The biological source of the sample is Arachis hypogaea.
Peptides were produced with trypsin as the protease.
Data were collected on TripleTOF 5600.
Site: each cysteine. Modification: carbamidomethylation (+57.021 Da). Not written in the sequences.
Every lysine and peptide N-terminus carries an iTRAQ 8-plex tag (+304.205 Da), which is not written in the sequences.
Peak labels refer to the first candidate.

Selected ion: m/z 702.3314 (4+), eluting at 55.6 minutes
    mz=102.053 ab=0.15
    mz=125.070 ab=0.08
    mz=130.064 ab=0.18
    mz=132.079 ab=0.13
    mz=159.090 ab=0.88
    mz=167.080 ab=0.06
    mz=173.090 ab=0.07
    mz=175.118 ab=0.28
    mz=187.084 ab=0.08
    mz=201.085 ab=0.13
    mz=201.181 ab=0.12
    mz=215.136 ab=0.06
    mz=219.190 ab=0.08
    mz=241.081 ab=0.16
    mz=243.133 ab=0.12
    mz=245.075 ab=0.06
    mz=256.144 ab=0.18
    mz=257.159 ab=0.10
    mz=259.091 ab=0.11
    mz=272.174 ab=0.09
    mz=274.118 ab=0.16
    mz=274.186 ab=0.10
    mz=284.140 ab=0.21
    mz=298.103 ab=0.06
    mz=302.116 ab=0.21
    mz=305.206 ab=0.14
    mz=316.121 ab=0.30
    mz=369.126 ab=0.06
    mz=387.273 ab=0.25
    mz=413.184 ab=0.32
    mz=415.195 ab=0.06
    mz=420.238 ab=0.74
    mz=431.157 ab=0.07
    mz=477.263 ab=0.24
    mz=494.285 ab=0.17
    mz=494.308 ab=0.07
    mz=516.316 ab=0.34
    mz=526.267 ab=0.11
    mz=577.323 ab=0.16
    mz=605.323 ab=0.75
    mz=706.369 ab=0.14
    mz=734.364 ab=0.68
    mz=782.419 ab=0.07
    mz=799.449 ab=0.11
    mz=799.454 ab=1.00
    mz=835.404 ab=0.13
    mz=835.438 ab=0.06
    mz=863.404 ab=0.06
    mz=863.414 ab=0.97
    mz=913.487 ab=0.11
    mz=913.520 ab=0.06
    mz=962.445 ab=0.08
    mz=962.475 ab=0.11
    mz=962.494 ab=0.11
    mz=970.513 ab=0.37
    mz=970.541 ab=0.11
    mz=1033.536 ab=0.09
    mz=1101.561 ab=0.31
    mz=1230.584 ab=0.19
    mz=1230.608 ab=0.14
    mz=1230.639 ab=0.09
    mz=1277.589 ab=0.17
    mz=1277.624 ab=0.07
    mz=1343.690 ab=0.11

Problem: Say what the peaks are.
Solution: {"y_1 +R": 175.12, "y_2 +V": 274.19, "y_3 +I": 387.27, "y_4 +E": 516.32, "y_6 +PW": 799.45, "y_7 +N": 913.49, "y_8 +G": 970.51, "y_9 +M": 1101.56, "y_10 +E": 1230.58, "y_11 +L": 1343.69, "b_1 +D": 420.24, "b_2 +G": 477.26, "b_3 +Q": 605.32, "b_4 +E": 734.36, "b_5 +E": 863.40, "b_6 +V": 962.48, "b_9 +AED": 1277.59, "y_2-NH3": 257.16, "y_6-NH3": 782.42, "a_3": 577.32, "a_4": 706.37, "int EE-H2O": 241.08, "int LE": 243.13, "int PW-CO": 256.14, "int EE": 259.09, "int DW-CO": 274.12, "int PW": 284.14, "int DW": 302.12, "int PWE": 413.18, "int DWL": 415.20, "int EDW": 431.16, "int PWEI": 526.27, "immonium W": 159.09}

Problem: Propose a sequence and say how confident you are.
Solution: {"DGQEEVAEDWLEMGNPWEIVR": 0.99}

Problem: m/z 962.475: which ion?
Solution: The peak at m/z 962.475 is the ion b_6, which here means the first 6 residues (DGQEEV), charge 1+.

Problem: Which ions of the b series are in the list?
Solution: b1, b2, b3, b4, b5, b6 and b9.

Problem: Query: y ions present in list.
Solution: y1, y2, y3, y4, y6, y7, y8, y9, y10 and y11.

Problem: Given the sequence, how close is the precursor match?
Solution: Theoretical m/z = 702.3378, thus error = -9.2 ppm.